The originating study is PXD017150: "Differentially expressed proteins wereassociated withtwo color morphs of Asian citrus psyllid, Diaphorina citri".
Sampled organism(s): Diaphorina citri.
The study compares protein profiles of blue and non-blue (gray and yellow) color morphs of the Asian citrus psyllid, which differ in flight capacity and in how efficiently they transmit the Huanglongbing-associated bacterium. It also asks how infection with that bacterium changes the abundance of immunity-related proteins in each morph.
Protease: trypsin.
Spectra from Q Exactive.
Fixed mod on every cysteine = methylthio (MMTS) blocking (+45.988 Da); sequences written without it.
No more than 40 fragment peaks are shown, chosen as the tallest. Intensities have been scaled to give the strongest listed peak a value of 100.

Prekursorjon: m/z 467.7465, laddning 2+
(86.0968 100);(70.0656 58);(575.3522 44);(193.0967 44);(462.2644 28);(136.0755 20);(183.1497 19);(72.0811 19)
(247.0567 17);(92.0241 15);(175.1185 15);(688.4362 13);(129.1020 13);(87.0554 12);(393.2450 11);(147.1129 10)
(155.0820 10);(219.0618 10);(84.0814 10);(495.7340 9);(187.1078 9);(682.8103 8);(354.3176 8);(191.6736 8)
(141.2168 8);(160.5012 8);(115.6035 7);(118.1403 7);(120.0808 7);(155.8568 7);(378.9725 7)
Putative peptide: CPIISVTR - secure
Modifications: only the fixed ones
Error: +0.9 ppm
Intensity explained: 57%
Source protein: pyruvate kinase (LOC103517401, A0A3Q0JE86)
Position in protein: 270-277
Taxon: Diaphorina citri
Order taken from the database: S5-T7
Annotation:
(86.0968 100) immonium L/I;(70.0656 58) immonium P;(575.3522 44) y5;(193.0967 44) ?;(462.2644 28) y4;(136.0755 20) ?;(183.1497 19) ?;(72.0811 19) immonium V
(247.0567 17) b2;(92.0241 15) ?;(175.1185 15) y1;(688.4362 13) y6;(129.1020 13) ?;(87.0554 12) ?;(393.2450 11) y7++;(147.1129 10) ?
(155.0820 10) ?;(219.0618 10) a2;(84.0814 10) ?;(495.7340 9) ?;(187.1078 9) SV internal;(682.8103 8) ?;(354.3176 8) ?;(191.6736 8) ?
(141.2168 8) ?;(160.5012 8) ?;(115.6035 7) ?;(118.1403 7) ?;(120.0808 7) ?;(155.8568 7) ?;(378.9725 7) ?